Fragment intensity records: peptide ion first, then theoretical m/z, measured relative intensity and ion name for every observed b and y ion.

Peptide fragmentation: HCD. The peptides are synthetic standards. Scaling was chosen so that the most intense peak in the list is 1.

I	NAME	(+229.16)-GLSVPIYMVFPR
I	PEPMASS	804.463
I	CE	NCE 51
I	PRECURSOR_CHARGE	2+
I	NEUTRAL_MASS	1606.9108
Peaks
175.119 ... 0.31 y_1,
272.172 ... 0.23 y_2,
287.192 ... 0.56 b_1,
400.276 ... 0.47 b_2,
419.240 ... 0.05 y_3,
487.308 ... 0.97 b_3,
518.309 ... 0.04 y_4,
586.376 ... 1.00 b_4,
649.349 ... 0.02 y_5,
683.429 ... 0.12 b_5,
796.513 ... 0.28 b_6,
812.412 ... 0.02 y_6,
959.576 ... 0.03 b_7,
1022.549 ... 0.03 y_8

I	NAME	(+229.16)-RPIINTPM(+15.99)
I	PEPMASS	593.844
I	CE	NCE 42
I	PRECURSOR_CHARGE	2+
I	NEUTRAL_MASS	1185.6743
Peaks
166.053 ... 0.33 y_1,
263.106 ... 1.00 y_2,
355.250 ... 0.07 b_4++,
364.154 ... 0.07 y_3,
386.271 ... 0.32 b_1,
412.271 ... 0.36 b_5++,
462.795 ... 0.17 b_6++,
511.321 ... 0.09 b_7++,
596.408 ... 0.10 b_3,
709.492 ... 0.09 b_4,
823.535 ... 0.24 b_5,
924.583 ... 0.08 b_6

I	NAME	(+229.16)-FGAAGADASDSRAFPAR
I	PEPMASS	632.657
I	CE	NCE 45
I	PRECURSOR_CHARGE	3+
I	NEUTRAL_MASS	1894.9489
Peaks
172.108 ... 0.02 y_3++,
175.119 ... 1.00 y_1,
246.156 ... 0.05 y_2,
343.209 ... 0.40 y_3,
359.211 ... 0.03 y_6++,
377.239 ... 0.22 b_1,
402.727 ... 0.85 y_7++,
434.260 ... 0.42 b_2,
460.241 ... 0.02 y_8++,
490.277 ... 0.24 y_4,
505.297 ... 0.53 b_3,
539.275 ... 0.21 y_10++,
561.314 ... 0.44 y_5,
576.334 ... 0.30 b_4,
596.789 ... 0.02 y_11++,
633.356 ... 0.47 b_5,
668.328 ... 0.06 b_12++,
704.393 ... 0.11 b_6,
804.448 ... 0.04 y_7,
819.420 ... 0.32 b_7,
890.457 ... 0.04 b_8,
1092.516 ... 0.03 b_10

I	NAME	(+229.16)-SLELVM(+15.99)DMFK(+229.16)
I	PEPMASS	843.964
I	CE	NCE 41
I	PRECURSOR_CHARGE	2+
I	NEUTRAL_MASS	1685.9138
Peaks
317.202 ... 0.45 b_1,
376.276 ... 0.40 y_1,
430.286 ... 0.28 b_2,
523.344 ... 0.19 y_2,
559.329 ... 1.00 b_3,
654.385 ... 0.34 y_3,
672.413 ... 0.55 b_4,
769.412 ... 0.12 y_4,
771.481 ... 0.24 b_5,
1033.544 ... 0.02 b_7

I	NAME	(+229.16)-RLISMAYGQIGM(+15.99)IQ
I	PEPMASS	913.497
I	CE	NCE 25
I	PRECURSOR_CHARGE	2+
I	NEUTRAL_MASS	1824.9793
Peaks
147.076 ... 0.21 y_1,
260.160 ... 0.26 y_2,
386.271 ... 0.05 b_1,
407.196 ... 0.04 y_3,
464.217 ... 0.13 y_4,
499.355 ... 0.03 b_2,
577.301 ... 0.10 y_5,
612.439 ... 0.12 b_3,
625.350 ... 0.16 b_9++,
681.892 ... 0.19 b_10++,
699.471 ... 0.04 b_4,
710.403 ... 0.22 b_11++,
762.381 ... 0.07 y_7,
783.920 ... 1.00 b_12++,
830.512 ... 0.11 b_5,
840.462 ... 0.96 b_13++,
901.549 ... 0.14 b_6,
925.445 ... 0.04 y_8,
996.482 ... 0.02 y_9,
1064.612 ... 0.14 b_7,
1121.634 ... 0.03 b_8,
1214.554 ... 0.02 y_11,
1249.693 ... 0.12 b_9,
1362.776 ... 0.17 b_10,
1419.798 ... 0.05 b_11,
1566.833 ... 0.06 b_12,
1679.917 ... 0.03 b_13

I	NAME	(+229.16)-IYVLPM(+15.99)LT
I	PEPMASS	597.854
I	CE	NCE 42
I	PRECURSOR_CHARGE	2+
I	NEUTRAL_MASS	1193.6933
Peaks
120.066 ... 0.01 y_1,
233.150 ... 0.02 y_2,
343.254 ... 0.21 b_1,
477.238 ... 0.03 y_4,
506.318 ... 0.63 b_2,
605.386 ... 1.00 b_3,
718.470 ... 0.78 b_4,
815.523 ... 0.03 b_5,
962.558 ... 0.01 b_6

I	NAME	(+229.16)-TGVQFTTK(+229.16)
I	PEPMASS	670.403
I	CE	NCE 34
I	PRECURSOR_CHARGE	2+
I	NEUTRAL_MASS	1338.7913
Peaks
331.218 ... 0.61 b_1,
376.276 ... 0.68 y_1,
388.239 ... 0.49 b_2,
477.323 ... 0.51 y_2,
487.308 ... 1.00 b_3,
578.371 ... 0.75 y_3,
615.366 ... 0.93 b_4,
725.440 ... 0.93 y_4,
762.435 ... 0.51 b_5,
853.498 ... 0.76 y_5,
863.482 ... 0.40 b_6,
952.567 ... 0.21 y_6,
964.530 ... 0.24 b_7,
1009.588 ... 0.73 y_7

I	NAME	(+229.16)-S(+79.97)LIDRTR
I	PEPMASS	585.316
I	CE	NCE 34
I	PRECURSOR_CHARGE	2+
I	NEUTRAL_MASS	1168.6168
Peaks
175.119 ... 0.38 y_1,
276.167 ... 0.35 y_2,
397.169 ... 0.12 b_1,
432.268 ... 1.00 y_3,
447.736 ... 0.05 b_5++,
498.260 ... 0.03 b_6++,
547.295 ... 0.08 y_4,
623.337 ... 0.05 b_3,
660.379 ... 0.05 y_5,
738.364 ... 0.18 b_4,
773.463 ... 0.12 y_6

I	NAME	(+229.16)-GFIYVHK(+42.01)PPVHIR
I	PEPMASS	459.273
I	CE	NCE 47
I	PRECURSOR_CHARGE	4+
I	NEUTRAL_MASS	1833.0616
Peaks
175.119 ... 0.31 y_1,
213.135 ... 0.04 y_3++,
287.192 ... 0.49 b_1,
288.203 ... 0.20 y_2,
311.195 ... 0.02 y_5++,
359.722 ... 0.03 y_6++,
425.262 ... 0.25 y_3,
434.260 ... 1.00 b_2,
524.330 ... 0.08 y_4,
547.344 ... 0.52 b_3,
558.824 ... 0.02 b_7++,
621.383 ... 0.18 y_5,
710.407 ... 0.27 b_4,
718.436 ... 0.34 y_6,
809.476 ... 0.13 b_5,
888.541 ... 0.05 y_7,
946.535 ... 0.03 b_6

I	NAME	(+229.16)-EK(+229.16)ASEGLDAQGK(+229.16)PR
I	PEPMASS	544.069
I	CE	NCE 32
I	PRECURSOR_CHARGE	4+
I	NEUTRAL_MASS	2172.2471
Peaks
175.119 ... 0.02 y_1,
272.172 ... 0.03 y_2,
343.729 ... 0.01 y_4++,
358.739 ... 0.03 b_2++,
359.213 ... 0.01 b_1,
394.258 ... 0.03 b_3++,
437.774 ... 0.02 b_4++,
443.277 ... 1.00 y_6++,
500.790 ... 0.01 y_7++,
502.295 ... 0.07 b_5++,
530.806 ... 0.06 b_6++,
585.843 ... 0.06 y_9++,
587.348 ... 0.05 b_7++,
605.688 ... 0.05 y_13+++,
634.701 ... 0.17 b_12+++,
644.861 ... 0.93 b_8++,
650.365 ... 0.03 y_10++,
667.052 ... 0.05 b_13+++,
680.380 ... 0.05 b_9++,
686.451 ... 0.01 y_4,
693.881 ... 0.03 y_11++,
729.399 ... 0.04 y_12++,
744.409 ... 0.01 b_10++,
772.920 ... 0.01 b_11++